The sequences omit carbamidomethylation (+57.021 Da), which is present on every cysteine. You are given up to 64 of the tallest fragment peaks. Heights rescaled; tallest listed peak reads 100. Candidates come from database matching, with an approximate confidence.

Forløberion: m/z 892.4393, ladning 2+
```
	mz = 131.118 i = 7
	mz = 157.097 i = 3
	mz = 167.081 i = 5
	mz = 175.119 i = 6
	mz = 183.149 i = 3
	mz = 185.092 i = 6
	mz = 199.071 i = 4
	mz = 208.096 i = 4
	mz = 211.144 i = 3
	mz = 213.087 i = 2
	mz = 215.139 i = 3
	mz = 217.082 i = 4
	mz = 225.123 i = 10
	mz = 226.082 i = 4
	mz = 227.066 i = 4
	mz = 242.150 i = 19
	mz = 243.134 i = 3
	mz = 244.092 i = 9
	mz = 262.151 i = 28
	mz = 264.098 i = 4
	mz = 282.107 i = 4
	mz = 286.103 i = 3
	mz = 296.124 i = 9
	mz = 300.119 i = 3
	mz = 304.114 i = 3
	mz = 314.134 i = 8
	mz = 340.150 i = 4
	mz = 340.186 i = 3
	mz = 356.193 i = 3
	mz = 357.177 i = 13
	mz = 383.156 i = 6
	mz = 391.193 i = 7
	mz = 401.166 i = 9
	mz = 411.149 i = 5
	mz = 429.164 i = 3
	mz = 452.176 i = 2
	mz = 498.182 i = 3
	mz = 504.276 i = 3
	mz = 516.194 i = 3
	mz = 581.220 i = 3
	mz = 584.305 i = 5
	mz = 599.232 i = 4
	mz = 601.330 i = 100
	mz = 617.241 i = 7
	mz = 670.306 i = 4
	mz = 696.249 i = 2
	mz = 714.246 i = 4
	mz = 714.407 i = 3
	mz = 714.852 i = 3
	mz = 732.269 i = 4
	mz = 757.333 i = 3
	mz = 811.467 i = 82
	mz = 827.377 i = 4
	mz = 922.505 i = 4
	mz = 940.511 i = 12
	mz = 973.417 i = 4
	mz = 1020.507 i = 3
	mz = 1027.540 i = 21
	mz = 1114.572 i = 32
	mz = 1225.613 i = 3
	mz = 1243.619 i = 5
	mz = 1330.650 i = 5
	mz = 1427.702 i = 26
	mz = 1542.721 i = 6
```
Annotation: 157.097 (int PS-CO) | 167.081 (int PS-H2O) | 175.119 (y1) | 183.149 (int PI-CO) | 185.092 (int PS) | 199.071 (int SE-H2O) | 211.144 (int PI) | 213.087 (int N(deam)P) | 215.139 (int LE-CO) | 217.082 (int SE) | 225.123 (b2-NH3) | 242.150 (b2) | 243.134 (int LE) | 244.092 (int QN(deam)) | 262.151 (y2) | 282.107 (int N(deam)PS-H2O) | 286.103 (int SES-H2O) | 296.124 (int PSE-H2O) | 300.119 (int N(deam)PS) | 304.114 (int SES) | 314.134 (int PSE) | 340.150 (b3-NH3) | 340.186 (int EPI) | 357.177 (b3) | 391.193 (y3) | 401.166 (int PSES) | 429.164 (int N(deam)PSE) | 504.276 (y4) | 584.305 (y5-NH3) | 601.330 (y5) | 617.241 (int PSESSE) | 670.306 (b6) | 714.407 (y6) | 757.333 (b7) | 811.467 (y7) | 827.377 (y15-NH3++) | 922.505 (y8-H2O) | 940.511 (y8) | 973.417 (b9) | 1027.540 (y9) | 1114.572 (y10) | 1225.613 (y11-H2O) | 1243.619 (y11) | 1330.650 (y12) | 1427.702 (y13) | 1542.721 (y14)
Ranking:
  LQN(deam)PSESSEPIPLESR [0.99]
Modified residues: deamidation on N3
Formula: C75H122N20O30
Monoisotopic mass: 1782.8636 Da
Intensity explained: 88%
Residues whose order the peaks leave open: L1-Q2

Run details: This sample is of Homo sapiens origin. Digestion of the proteins employed trypsin. Method used for fragmentation: HCD.